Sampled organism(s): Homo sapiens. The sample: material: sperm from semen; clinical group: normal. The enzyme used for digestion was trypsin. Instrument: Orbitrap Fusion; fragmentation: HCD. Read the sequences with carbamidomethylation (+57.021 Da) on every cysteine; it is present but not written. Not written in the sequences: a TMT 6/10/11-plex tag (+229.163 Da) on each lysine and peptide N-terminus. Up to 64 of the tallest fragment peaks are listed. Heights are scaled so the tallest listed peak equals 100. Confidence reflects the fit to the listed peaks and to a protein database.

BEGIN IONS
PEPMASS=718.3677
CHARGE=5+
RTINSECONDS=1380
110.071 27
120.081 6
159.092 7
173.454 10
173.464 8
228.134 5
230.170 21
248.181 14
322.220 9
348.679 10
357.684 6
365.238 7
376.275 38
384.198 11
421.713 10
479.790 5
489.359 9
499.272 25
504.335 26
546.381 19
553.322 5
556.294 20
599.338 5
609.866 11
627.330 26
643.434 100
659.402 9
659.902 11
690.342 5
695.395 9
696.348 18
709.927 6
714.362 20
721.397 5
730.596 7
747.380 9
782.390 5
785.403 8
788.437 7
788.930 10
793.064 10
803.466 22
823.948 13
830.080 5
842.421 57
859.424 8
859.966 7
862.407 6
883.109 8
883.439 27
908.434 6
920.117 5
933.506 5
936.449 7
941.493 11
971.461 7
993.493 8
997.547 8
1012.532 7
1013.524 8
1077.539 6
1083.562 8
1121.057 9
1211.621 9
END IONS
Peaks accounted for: -
Top hit: unassigned
Precursor neutral mass: 3586.802 Da